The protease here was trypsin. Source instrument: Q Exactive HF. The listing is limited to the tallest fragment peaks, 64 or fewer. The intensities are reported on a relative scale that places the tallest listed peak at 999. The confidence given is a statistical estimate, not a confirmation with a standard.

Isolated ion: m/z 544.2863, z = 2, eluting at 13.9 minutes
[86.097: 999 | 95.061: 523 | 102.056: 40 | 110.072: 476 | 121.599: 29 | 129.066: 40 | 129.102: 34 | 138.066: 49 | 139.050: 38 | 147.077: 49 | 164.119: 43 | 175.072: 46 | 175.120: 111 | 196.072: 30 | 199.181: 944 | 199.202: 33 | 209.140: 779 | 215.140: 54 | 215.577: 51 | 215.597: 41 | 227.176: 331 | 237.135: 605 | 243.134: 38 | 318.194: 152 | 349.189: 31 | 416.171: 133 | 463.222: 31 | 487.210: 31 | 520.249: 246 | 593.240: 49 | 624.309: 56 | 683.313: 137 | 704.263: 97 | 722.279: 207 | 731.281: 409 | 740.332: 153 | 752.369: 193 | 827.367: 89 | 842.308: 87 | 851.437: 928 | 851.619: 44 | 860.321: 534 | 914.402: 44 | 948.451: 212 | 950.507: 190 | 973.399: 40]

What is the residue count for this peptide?
Residues: 10.

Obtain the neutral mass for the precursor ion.
It comes to 1086.558 Da, via (m/z − 1.00728) × 2.

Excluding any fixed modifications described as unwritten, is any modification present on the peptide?
No, none.

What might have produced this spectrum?
HVVQSSFAGR
Assignment confidence: 99%

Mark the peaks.
mz,ion
110.072,immonium H
175.120,y1
209.140,a2
237.135,b2
318.194,b3-H2O
520.249,y5-NH3
624.309,y6
752.369,y7
851.437,y8
950.507,y9